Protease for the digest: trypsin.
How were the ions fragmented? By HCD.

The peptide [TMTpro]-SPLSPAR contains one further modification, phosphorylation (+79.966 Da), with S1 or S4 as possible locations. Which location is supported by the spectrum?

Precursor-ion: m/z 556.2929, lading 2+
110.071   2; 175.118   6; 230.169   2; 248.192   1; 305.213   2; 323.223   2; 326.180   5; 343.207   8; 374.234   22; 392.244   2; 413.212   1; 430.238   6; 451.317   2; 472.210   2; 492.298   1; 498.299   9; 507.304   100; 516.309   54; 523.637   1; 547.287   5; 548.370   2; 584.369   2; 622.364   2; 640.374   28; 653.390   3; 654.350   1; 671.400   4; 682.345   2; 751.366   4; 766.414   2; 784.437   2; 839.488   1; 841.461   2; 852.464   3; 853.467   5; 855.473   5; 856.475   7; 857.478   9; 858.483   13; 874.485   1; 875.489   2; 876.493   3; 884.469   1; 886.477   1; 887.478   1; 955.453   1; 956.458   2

y(4) at 430.238, y(6) at 640.374 and b(3) at 682.345 can be matched with the modification on S1, but not with it on S4. The site turns out to be S1: [TMTpro]-S[Phospho]PLSPAR.

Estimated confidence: confident
Interpreted peaks: 175.118 y(1); 305.213 tag ion; 326.180 y(3)-NH3; 343.207 y(3); 413.212 y(4)-NH3; 430.238 y(4); 472.210 b(1); 507.304 prec-H3PO4++; 547.287 prec-H2O++; 584.369 b(3)-H3PO4; 622.364 y(6)-H2O; 640.374 y(6); 654.350 a(3); 671.400 b(4)-H3PO4; 682.345 b(3); 751.366 b(4)-H2O; 839.488 b(6)-H3PO4